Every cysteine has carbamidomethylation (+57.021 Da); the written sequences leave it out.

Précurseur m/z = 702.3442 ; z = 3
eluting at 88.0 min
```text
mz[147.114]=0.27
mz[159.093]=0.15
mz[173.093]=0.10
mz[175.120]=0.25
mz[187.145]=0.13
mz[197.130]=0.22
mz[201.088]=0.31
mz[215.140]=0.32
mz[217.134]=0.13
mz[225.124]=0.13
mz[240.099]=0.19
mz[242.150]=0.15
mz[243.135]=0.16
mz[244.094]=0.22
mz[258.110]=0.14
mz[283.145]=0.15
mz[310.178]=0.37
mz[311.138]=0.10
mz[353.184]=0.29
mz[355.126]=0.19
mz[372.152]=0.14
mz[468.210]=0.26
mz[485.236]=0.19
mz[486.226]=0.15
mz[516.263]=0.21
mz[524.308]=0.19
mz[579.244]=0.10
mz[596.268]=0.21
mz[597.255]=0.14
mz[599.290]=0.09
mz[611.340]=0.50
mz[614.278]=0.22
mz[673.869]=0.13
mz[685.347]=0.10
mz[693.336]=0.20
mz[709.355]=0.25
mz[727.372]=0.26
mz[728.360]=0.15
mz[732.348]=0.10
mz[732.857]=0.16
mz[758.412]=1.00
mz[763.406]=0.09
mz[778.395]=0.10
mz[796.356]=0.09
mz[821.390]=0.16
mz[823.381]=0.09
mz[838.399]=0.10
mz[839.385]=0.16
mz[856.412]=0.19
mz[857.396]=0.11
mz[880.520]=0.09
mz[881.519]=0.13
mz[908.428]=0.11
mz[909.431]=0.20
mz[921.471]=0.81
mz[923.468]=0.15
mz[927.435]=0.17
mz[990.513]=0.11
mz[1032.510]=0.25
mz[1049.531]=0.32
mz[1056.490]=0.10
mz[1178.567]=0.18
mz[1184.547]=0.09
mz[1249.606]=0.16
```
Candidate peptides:
1. ELQDQLEAEQYFSTLYK 99%
Precursor error: +5.1 ppm; Explained intensity: 74%; Backbone bonds with an ion: 13 of 16; Observed mass: 2104.011 Da
Matched peaks:
- y1, 147.114
- y2, 310.178
- y4, 524.308
- y5, 611.340
- y6, 758.412
- y7, 921.471
- y8, 1049.531
- y9, 1178.567
- y10, 1249.606
- b2, 243.135
- b4, 486.226
- b5, 614.278
- b6, 727.372
- b7, 856.412
- b8, 927.435
- b9, 1056.490
- b10, 1184.547
- y8-NH3, 1032.510
- y8-H2O^2+, 516.263
- b2-H2O, 225.124
- b3-H2O, 353.184
- b4-H2O, 468.210
- b5-H2O, 596.268
- b5-NH3, 597.255
- b6-H2O, 709.355
- b7-H2O, 838.399
- b7-NH3, 839.385
- b8-H2O, 909.431
- a2, 215.140
- internal EA-CO, 173.093
- internal EA, 201.088
- internal EQ-H2O, 240.099
- internal LQ, 242.150
- internal QD, 244.094
- internal EQ, 258.110
- internal YF-CO, 283.145
- internal YF, 311.138
- internal QDQ, 372.152
- internal LQDQ, 485.236

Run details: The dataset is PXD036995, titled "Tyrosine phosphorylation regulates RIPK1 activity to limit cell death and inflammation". Origin (species): Homo sapiens. Sample details: strain: HEK293T; material: cells; genotype: overexpression of Flag-tagged human RIPK1; treatment: anti-Flag pull-down of Flag-RIPK1; extract: anti-Flag immunoprecipitate, in-gel tryptic digest. Cleavage enzyme: trypsin. Instrument: Orbitrap Fusion; fragmentation: HCD.